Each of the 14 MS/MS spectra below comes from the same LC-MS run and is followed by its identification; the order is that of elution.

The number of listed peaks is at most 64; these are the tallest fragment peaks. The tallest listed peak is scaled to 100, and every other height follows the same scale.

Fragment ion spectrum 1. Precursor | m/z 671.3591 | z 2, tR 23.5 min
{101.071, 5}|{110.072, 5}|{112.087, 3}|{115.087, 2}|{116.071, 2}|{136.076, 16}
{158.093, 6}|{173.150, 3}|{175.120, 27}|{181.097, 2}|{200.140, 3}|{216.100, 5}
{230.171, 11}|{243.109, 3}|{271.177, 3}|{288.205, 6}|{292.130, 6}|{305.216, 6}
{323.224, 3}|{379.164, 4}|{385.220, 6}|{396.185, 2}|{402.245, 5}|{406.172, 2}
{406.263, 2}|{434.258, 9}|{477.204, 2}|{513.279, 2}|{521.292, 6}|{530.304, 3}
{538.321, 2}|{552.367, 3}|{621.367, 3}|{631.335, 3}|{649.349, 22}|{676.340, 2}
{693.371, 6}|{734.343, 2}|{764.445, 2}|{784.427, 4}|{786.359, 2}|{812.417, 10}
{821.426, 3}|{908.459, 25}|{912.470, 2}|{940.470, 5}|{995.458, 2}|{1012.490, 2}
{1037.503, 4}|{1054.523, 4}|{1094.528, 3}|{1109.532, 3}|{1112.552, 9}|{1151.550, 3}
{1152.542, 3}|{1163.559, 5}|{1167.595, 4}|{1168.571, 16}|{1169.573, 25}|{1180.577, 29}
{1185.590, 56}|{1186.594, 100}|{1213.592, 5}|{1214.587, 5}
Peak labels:
- 175.120: y1
- 288.205: y2
- 402.245: y3
- 530.304: y4
- 693.371: y5
- 821.426: y6
- 908.459: y7
- 434.258: b1
- 521.292: b2
- 649.349: b3
- 812.417: b4
- 940.470: b5
- 1054.523: b6
- 1167.595: b7
- 158.093: y1-NH3
- 271.177: y2-NH3
- 385.220: y3-NH3
- 513.279: y4-NH3
- 676.340: y5-NH3
- 631.335: b3-H2O
- 1037.503: b6-NH3
- 406.263: a1
- 379.164: int. SQY
- 406.172: int. YQN
- 101.071: imm(Q)
- 112.087: imm(R-NH3)
- 136.076: imm(Y)
- 305.216: intact tag
Suggested sequence: [+304.2071]-ESQYQNLR, 0.99
Monoisotopic mass: 1340.7009 Da
Error: +2.0 ppm
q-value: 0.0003
Protein match: IQ motif and SEC7 domain-containing protein 2 (Iqsec2, Q5DU25)
Taxon: Mus musculus

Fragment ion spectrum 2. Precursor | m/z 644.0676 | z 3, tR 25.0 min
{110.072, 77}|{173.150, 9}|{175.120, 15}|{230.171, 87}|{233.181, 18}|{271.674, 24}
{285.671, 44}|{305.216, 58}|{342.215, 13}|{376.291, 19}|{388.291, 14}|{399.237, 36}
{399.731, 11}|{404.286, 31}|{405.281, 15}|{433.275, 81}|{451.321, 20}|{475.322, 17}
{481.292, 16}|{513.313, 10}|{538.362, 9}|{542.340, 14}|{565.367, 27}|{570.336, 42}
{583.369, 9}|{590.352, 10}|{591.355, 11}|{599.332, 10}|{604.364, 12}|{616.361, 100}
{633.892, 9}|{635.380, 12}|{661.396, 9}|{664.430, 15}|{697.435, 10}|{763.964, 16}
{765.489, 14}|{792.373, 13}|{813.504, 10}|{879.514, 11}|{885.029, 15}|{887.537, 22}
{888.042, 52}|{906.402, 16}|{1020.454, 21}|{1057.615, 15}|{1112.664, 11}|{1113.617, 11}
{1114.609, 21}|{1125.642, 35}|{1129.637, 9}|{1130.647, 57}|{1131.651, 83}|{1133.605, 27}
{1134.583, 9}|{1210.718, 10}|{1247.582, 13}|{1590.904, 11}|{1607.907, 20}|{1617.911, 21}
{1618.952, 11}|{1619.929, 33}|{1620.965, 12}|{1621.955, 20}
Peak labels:
- 451.321: y1
- 565.367: y2
- 664.430: y3
- 765.489: y4
- 763.964: y8²⁺
- 404.286: b1
- 475.322: b2
- 604.364: b3
- 583.369: b5²⁺
- 633.892: b6²⁺
- 376.291: a1
- 305.216: intact tag
Suggested sequence: [+304.2071]-VAEK[+304.2071]ETVNK[+304.2071], 0.90
Monoisotopic mass: 1929.1717 Da
Error: +4.8 ppm
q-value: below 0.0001
Protein match: Breakpoint cluster region protein (Bcr, Q6PAJ1)
Taxon: Mus musculus

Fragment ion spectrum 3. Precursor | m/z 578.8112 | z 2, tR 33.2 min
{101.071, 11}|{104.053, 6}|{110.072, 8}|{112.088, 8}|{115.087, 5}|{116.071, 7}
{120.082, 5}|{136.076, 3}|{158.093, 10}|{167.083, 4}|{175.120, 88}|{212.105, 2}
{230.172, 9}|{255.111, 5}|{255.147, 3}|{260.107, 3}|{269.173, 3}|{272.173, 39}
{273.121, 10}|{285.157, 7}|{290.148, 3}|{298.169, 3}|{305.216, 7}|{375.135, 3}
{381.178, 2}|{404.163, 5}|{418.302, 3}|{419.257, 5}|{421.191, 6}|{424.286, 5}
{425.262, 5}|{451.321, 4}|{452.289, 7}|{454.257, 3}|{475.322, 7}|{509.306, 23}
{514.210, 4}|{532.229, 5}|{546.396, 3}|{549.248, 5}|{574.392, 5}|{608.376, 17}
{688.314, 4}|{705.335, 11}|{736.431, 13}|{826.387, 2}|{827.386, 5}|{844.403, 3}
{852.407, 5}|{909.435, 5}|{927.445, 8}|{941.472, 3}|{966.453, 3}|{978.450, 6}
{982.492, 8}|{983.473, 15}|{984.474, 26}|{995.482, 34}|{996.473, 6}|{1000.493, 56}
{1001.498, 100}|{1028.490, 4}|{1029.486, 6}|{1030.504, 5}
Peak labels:
- 175.120: y1
- 290.148: y2
- 421.191: y3
- 549.248: y4
- 705.335: y6
- 452.289: b1
- 509.306: b2
- 608.376: b3
- 736.431: b4
- 982.492: b6
- 158.093: y1-NH3
- 273.121: y2-NH3
- 404.163: y3-NH3
- 532.229: y4-NH3
- 688.314: y6-NH3
- 424.286: a1
- 285.157: int. GVQ
- 375.135: int. QMD
- 101.071: imm(Q)
- 104.053: imm(M)
- 112.088: imm(R-NH3)
- 120.082: imm(F)
- 305.216: intact tag
Suggested sequence: [+304.2071]-FGVQMDR, 0.99
Monoisotopic mass: 1155.6031 Da
Error: +4.1 ppm
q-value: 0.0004
Protein match: Src substrate cortactin (Cttn, Q60598)
Taxon: Mus musculus

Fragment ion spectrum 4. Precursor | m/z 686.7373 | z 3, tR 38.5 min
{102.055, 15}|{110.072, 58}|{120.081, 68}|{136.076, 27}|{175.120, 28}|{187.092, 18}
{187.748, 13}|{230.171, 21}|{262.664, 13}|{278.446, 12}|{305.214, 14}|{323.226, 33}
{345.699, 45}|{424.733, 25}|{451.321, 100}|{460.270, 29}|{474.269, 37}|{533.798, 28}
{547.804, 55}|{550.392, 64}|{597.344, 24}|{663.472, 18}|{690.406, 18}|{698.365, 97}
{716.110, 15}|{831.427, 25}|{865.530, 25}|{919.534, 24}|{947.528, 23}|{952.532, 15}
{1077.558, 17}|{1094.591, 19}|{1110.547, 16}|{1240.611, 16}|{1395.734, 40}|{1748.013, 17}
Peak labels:
- 451.321: y1
- 550.392: y2
- 663.472: y3
- 865.530: y5
- 345.699: b3²⁺
- 424.733: b5²⁺
- 947.528: b6
- 474.269: b6²⁺
- 1094.591: b7
- 547.804: b7²⁺
- 597.344: b8²⁺
- 1395.734: b10
- 698.365: b10²⁺
- 831.427: b5-NH3
- 1077.558: b7-NH3
- 919.534: a6
- 120.081: imm(F)
- 305.214: intact tag
Suggested sequence: [+304.2071]-RNDTGVFVSDIVK[+304.2071], 0.99
Monoisotopic mass: 2057.1766 Da
Error: +6.5 ppm
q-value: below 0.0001
Protein match: Multiple PDZ domain protein (Mpdz, Q8VBX6)
Taxon: Mus musculus

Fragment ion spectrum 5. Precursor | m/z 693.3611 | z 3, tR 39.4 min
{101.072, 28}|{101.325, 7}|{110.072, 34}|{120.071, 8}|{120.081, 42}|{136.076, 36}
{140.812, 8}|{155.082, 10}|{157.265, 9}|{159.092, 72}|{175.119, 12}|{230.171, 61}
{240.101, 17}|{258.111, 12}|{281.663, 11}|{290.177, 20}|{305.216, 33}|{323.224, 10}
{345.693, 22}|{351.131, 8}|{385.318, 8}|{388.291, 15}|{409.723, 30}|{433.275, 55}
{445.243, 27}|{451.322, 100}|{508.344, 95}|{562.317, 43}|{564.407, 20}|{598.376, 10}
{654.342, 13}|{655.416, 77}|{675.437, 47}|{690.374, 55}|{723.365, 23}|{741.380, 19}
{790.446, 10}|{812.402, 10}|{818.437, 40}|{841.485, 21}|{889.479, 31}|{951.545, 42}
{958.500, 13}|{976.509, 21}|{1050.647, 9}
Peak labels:
- 451.322: y1
- 508.344: y2
- 655.416: y3
- 841.485: y4
- 433.275: b1
- 562.317: b2
- 690.374: b3
- 818.437: b4
- 889.479: b5
- 976.509: b6
- 958.500: b6-H2O
- 790.446: a4
- 240.101: int. EQ-H2O
- 258.111: int. EQ
- 101.072: imm(Q)
- 120.081: imm(F)
- 159.092: imm(W)
- 305.216: intact tag
Suggested sequence: [+304.2071]-QEQQASC[+57.0215]TWFGK[+304.2071], 0.99
Monoisotopic mass: 2077.0548 Da
Error: +3.2 ppm
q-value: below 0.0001
Protein match: Peripheral plasma membrane protein CASK (Cask, O70589)
Taxon: Mus musculus

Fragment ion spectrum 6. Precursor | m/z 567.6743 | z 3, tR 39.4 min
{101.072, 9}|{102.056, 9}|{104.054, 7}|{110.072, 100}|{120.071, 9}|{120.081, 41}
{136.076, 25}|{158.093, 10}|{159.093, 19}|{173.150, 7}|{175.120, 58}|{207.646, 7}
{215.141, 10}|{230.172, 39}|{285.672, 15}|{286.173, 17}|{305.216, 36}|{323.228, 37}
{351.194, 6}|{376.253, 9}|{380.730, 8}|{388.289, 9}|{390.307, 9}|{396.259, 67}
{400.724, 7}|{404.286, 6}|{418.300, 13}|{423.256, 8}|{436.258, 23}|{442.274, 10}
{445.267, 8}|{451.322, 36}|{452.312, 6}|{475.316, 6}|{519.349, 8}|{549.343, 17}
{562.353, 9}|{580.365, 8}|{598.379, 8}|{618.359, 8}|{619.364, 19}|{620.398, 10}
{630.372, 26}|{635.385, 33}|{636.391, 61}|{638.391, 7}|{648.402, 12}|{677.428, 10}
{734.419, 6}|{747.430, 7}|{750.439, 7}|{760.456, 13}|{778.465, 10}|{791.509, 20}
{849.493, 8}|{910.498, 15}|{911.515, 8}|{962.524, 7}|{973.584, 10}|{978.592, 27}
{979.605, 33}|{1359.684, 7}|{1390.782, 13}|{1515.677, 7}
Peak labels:
- 175.120: y1
- 791.509: y4
- 396.259: y4²⁺
- 436.258: b1
- 549.343: b2
- 648.402: b3
- 910.498: b5
- 158.093: y1-NH3
- 677.428: y3-NH3
- 104.054: imm(M)
- 120.081: imm(F)
- 305.216: intact tag
Suggested sequence: [+304.2071]-MLVFDPSK[+304.2071]R, 0.95
Monoisotopic mass: 1699.9940 Da
Error: +4.1 ppm
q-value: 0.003
Protein match: Serine/threonine-protein kinase NLK (Nlk, O54949)
Taxon: Mus musculus

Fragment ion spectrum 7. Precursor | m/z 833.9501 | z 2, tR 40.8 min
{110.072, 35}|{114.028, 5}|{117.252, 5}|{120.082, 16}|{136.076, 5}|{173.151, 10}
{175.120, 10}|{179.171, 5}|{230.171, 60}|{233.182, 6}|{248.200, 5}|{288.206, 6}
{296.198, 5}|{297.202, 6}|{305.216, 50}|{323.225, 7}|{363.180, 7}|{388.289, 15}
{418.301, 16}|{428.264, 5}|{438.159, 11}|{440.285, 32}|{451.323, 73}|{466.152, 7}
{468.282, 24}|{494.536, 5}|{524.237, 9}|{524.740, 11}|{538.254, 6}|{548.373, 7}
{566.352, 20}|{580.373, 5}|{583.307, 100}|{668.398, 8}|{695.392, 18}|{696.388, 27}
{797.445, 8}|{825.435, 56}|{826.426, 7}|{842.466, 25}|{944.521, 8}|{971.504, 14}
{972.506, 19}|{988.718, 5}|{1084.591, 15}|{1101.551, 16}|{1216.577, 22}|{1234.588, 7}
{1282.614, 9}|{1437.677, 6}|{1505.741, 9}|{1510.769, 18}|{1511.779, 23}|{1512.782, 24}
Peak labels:
- 451.323: y1
- 566.352: y2
- 695.392: y3
- 842.466: y4
- 971.504: y5
- 1084.591: y6
- 468.282: b1
- 583.307: b2
- 696.388: b3
- 825.435: b4
- 972.506: b5
- 1101.551: b6
- 1216.577: b7
- 440.285: a1
- 668.398: a3
- 797.445: a4
- 120.082: imm(F)
- 136.076: imm(Y)
- 305.216: intact tag
Suggested sequence: [+304.2071]-YDIEFEDK[+304.2071], 0.99
Monoisotopic mass: 1665.8747 Da
Error: +6.6 ppm
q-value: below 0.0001
Protein match: Neural cell adhesion molecule L1 (L1cam, P11627)
Taxon: Mus musculus

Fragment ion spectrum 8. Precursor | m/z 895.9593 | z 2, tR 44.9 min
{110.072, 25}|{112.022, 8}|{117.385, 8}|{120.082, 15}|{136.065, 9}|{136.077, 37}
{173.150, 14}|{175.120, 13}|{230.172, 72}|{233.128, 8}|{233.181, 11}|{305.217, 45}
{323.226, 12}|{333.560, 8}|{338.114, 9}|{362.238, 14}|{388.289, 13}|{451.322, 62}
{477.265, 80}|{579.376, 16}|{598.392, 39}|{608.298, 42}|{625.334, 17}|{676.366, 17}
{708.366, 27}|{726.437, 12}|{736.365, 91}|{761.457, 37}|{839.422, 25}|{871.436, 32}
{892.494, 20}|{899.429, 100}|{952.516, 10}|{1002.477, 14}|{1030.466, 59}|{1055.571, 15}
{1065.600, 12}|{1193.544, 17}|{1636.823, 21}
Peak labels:
- 451.322: y1
- 598.392: y2
- 761.457: y3
- 892.494: y4
- 1055.571: y5
- 362.238: b1
- 477.265: b2
- 608.298: b3
- 736.365: b4
- 899.429: b5
- 1030.466: b6
- 1193.544: b7
- 708.366: a4
- 871.436: a5
- 1002.477: a6
- 120.082: imm(F)
- 136.077: imm(Y)
- 305.217: intact tag
Suggested sequence: [+304.2071]-GDMQYMYFK[+304.2071], 0.99
Monoisotopic mass: 1789.9028 Da
Error: +0.7 ppm
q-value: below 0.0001
Protein match: Ubiquitin carboxyl-terminal hydrolase 47 (Usp47, Q8BY87)
Taxon: Mus musculus

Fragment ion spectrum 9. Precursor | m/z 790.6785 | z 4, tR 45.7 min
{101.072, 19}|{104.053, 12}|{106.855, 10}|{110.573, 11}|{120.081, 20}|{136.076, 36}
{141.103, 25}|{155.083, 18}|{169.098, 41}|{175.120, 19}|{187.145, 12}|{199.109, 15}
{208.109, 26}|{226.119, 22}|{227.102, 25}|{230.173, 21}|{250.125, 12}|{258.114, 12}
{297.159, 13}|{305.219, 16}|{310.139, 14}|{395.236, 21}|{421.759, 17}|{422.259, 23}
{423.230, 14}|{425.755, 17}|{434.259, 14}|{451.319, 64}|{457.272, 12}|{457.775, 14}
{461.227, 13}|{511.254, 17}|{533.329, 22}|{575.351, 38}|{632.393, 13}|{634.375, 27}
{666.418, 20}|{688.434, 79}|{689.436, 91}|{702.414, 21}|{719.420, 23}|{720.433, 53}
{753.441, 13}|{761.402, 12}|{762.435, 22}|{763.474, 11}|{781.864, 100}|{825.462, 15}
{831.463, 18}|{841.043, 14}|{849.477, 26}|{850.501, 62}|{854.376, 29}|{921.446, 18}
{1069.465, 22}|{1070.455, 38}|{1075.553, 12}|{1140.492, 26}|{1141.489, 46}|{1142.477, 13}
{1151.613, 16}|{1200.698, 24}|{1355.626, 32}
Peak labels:
- 451.319: y1
- 666.418: y3
- 753.441: y4
- 850.501: y5
- 425.755: y5²⁺
- 533.329: b2
- 634.375: b3
- 762.435: b4
- 849.477: b5
- 1075.553: b7
- 831.463: b5-H2O
- 101.072: imm(Q)
- 104.053: imm(M)
- 136.076: imm(Y)
Suggested sequence: [+304.2071]-DLTQSPEMSPTTIQVTYLPSSQK[+304.2071], 0.90
Monoisotopic mass: 3158.6666 Da
Error: +5.8 ppm
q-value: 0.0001

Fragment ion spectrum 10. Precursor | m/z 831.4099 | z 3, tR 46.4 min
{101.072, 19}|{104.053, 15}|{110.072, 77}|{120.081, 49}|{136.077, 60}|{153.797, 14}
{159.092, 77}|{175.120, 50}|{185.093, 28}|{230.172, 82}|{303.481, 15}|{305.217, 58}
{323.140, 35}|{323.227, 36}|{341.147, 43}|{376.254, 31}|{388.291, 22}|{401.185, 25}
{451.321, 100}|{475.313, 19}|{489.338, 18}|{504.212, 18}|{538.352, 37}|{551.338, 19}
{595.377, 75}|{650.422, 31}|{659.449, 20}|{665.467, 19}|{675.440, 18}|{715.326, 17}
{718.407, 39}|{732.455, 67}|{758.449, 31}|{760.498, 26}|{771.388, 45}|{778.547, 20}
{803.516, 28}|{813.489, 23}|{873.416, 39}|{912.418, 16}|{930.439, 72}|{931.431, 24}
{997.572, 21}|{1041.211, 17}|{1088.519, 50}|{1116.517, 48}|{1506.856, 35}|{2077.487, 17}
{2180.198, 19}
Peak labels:
- 451.321: y1
- 538.352: y2
- 595.377: y3
- 758.449: y4
- 873.416: b5
- 930.439: b6
- 1116.517: b7
- 912.418: b6-H2O
- 1088.519: a7
- 120.081: imm(F)
- 136.077: imm(Y)
- 159.092: imm(W)
- 305.217: intact tag
Suggested sequence: [+304.2071]-YC[+57.0215]SGTGWPSFSEAYGSK[+304.2071], 0.90
Monoisotopic mass: 2491.1975 Da
Error: +4.2 ppm
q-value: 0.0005
Protein match: Methionine-R-sulfoxide reductase B2, mitochondrial (Msrb2, Q78J03)
Taxon: Mus musculus

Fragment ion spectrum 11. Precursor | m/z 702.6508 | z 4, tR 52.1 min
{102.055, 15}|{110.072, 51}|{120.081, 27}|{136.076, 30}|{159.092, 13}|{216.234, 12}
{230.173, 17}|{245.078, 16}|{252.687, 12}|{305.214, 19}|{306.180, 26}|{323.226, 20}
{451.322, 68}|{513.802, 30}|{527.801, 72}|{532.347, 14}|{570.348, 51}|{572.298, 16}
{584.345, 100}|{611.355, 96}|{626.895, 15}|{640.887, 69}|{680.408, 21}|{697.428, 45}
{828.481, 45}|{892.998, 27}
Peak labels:
- 451.322: y1
- 611.355: y2
- 306.180: y2²⁺
- 527.801: b8²⁺
- 584.345: b9²⁺
- 640.887: b10²⁺
- 697.428: b11²⁺
- 828.481: b13²⁺
- 892.998: b14²⁺
- 245.078: int. DE
- 102.055: imm(E)
- 110.072: imm(H)
- 120.081: imm(F)
- 305.214: intact tag
Suggested sequence: [+304.2071]-LGANSGLHIIIFDEIDAIC[+57.0215]K[+304.2071], 0.90
Monoisotopic mass: 2806.5548 Da
Error: +6.9 ppm
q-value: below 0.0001
Protein match: Vesicle-fusing ATPase (Nsf, P46460)
Taxon: Mus musculus

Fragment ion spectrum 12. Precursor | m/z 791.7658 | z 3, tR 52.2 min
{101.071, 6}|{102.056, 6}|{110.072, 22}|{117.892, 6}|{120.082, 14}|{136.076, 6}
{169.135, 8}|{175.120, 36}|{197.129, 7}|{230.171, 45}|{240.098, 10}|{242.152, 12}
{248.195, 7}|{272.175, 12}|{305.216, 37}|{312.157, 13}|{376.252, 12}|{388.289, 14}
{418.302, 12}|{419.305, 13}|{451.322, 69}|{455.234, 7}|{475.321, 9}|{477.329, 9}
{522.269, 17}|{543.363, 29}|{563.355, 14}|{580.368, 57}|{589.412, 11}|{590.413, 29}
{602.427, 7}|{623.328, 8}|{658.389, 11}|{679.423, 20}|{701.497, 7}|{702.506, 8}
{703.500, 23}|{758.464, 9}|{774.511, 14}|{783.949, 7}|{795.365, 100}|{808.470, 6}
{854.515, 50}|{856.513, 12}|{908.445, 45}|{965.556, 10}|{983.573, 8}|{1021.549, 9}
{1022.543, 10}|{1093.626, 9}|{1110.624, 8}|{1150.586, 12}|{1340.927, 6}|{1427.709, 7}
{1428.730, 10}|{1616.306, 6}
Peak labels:
- 175.120: y1
- 543.363: y5
- 658.389: y6
- 854.515: y8
- 1110.624: y10
- 522.269: b2
- 795.365: b5
- 908.445: b6
- 1021.549: b7
- 1150.586: b8
- 965.556: y9-NH3
- 312.157: int. PVD
- 101.071: imm(Q)
- 102.056: imm(E)
- 305.216: intact tag
Suggested sequence: [+304.2071]-GC[+57.0215]TGDLLEIQQPVDLAALR, 0.99
Monoisotopic mass: 2372.2694 Da
Error: +2.6 ppm
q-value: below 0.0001
Protein match: 5-oxoprolinase (Oplah, Q8K010)
Taxon: Mus musculus

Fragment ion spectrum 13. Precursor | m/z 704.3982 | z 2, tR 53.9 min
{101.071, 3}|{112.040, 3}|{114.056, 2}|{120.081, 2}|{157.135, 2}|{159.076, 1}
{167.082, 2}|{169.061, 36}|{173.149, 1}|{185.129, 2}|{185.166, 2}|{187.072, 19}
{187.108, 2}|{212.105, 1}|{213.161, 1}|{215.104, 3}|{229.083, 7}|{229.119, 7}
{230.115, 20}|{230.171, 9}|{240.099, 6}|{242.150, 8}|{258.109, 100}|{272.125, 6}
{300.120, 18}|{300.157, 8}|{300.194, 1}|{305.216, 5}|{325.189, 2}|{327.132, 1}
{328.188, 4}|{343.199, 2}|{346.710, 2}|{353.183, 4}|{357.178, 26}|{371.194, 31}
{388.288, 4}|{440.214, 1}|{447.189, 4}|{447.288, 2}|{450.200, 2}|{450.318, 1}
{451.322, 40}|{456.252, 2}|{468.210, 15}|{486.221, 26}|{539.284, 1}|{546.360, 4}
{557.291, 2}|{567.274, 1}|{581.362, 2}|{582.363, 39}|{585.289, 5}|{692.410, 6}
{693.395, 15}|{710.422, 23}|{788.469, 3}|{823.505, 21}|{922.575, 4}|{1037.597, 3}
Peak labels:
- 451.322: y1
- 582.363: y2
- 710.422: y3
- 823.505: y4
- 922.575: y5
- 1037.597: y6
- 187.072: b2
- 258.109: b3
- 371.194: b4
- 486.221: b5
- 585.289: b6
- 692.410: y3-H2O
- 693.395: y3-NH3
- 169.061: b2-H2O
- 240.099: b3-H2O
- 353.183: b4-H2O
- 468.210: b5-H2O
- 567.274: b6-H2O
- 159.076: a2
- 230.115: a3
- 343.199: a4
- 557.291: a6
- 157.135: int. AL-CO
- 185.129: int. AL
- 185.166: int. VL-CO
- 187.108: int. DV-CO
- 213.161: int. VL
- 215.104: int. DV
- 229.119: int. LD
- 242.150: int. LQ
- 300.157: int. ALD
- 328.188: int. LDV
- 357.178: int. GALD
- 101.071: imm(Q)
- 305.216: intact tag
Suggested sequence: [+42.0106]-SGALDVLQMK[+304.2071], 0.99
Monoisotopic mass: 1406.7764 Da
Error: +3.9 ppm
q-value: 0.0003
Protein match: Small ribosomal subunit protein uS2 (Rpsa, P14206)
Taxon: Mus musculus

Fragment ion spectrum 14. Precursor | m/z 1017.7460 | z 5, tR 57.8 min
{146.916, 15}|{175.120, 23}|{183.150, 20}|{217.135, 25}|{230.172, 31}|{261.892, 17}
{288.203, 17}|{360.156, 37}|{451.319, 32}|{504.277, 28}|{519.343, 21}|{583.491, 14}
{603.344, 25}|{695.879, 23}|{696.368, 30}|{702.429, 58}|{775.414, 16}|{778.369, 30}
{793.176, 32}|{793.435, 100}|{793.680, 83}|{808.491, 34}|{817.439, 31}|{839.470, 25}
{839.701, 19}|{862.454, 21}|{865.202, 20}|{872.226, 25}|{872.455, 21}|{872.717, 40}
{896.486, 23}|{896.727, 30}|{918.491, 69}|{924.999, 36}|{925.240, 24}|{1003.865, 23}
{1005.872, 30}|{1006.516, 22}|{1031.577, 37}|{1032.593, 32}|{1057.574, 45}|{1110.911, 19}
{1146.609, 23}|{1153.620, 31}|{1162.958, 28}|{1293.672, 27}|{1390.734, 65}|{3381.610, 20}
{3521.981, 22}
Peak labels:
- 175.120: y1
- 288.203: y2
- 504.277: y4
- 603.344: y5
- 817.439: y7
- 918.491: y8
- 1031.577: y9
- 1146.609: y10
- 1293.672: y11
- 1390.734: y12
- 519.343: b2
- 808.491: b9²⁺
- 793.435: b14³⁺
- 360.156: int. PFD
Suggested sequence: [+304.2071]-TLPVQQK[+304.2071]PDC[+57.0215]RPYWEK[+304.2071]DDPSMPLPFDLTDVVSELR, 0.90
Monoisotopic mass: 5083.6609 Da
Error: +6.4 ppm
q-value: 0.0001
Protein match: Alpha-ketoglutarate-dependent dioxygenase FTO (Fto, Q8BGW1)
Taxon: Mus musculus

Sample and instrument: Sample: Mus musculus. Recorded for this sample: material: medial prefrontal cortex. Digestion was done with trypsin. Measured on Orbitrap Fusion Lumos.